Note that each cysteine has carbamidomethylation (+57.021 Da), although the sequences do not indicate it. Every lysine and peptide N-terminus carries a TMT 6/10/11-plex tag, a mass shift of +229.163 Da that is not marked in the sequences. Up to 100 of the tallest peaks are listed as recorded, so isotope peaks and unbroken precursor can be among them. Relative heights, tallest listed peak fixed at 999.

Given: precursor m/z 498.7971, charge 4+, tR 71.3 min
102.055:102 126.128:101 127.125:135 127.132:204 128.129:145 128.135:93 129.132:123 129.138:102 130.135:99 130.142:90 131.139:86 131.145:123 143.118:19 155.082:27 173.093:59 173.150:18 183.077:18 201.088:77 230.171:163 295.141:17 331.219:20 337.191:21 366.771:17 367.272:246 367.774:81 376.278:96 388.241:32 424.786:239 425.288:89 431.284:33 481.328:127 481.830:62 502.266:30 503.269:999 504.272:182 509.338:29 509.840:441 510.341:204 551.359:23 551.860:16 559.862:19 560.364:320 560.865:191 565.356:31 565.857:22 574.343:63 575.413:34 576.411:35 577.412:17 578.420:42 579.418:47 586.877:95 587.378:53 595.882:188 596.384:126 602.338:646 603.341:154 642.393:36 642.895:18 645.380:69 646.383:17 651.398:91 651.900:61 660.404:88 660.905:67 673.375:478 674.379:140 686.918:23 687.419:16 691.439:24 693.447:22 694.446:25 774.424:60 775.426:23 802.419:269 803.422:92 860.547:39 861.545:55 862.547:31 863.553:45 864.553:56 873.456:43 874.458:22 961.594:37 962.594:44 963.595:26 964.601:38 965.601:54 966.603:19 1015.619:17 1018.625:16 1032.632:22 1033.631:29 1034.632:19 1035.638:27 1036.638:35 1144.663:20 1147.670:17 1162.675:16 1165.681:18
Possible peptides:
1. TGDVAEATGIDKK (confidence 0.99)
Modified residues: only the fixed ones; Chemical formula: C78[13C]12H153N18[15N]3O28; Calculated monoisotopic mass: 1991.1508 Da; Mass error: +4.3 ppm; Matched intensity: 87%; Bonds covered: 12 of 12; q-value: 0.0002; Measured neutral mass: 1991.159 Da; Residues the ladder does not order: none
Labelled peaks:
102.055: imm(E)
126.128: reporter
127.125: reporter
127.132: reporter
128.129: reporter
128.135: reporter
129.132: reporter
129.138: reporter
130.135: reporter
130.142: reporter
131.139: reporter
131.145: reporter
155.082: internal AT-H2O
173.093: internal AT
183.077: internal AE-H2O
201.088: internal AE
230.171: cleaved tag
331.219: b1
367.272: y2++
367.774: y2++ 13C
376.278: y1
388.241: b2
424.786: y3++
425.288: y3++ 13C
481.328: y4++
481.830: y4++ 13C
503.269: b3
504.272: b3 13C
509.840: y5++
510.341: y5++ 13C
551.359: y6-H2O++
551.860: y6-H2O++ 13C
560.364: y6++
560.865: y6++ 13C
574.343: a4
586.877: y7-H2O++
587.378: y7-H2O++ 13C
595.882: y7++
596.384: y7++ 13C
602.338: b4
603.341: b4 13C
645.380: a5
646.383: a5 13C
651.398: y8-H2O++
651.900: y8-H2O++ 13C
660.404: y8++
660.905: y8++ 13C
673.375: b5
674.379: b5 13C
686.918: y9-H2O++
687.419: y9-H2O++ 13C
774.424: a6
775.426: a6 13C
802.419: b6
803.422: b6 13C
873.456: b7
874.458: b7 13C

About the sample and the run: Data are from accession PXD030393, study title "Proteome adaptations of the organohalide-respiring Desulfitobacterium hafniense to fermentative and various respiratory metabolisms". Species: Desulfitobacterium hafniense DCB-2. Experimental condition: strain: DCB-2; material: cells; extract: OFF-Gel peptide fraction; fraction: 02. Digestion protease: trypsin. Acquisition: HCD on Orbitrap Fusion Lumos.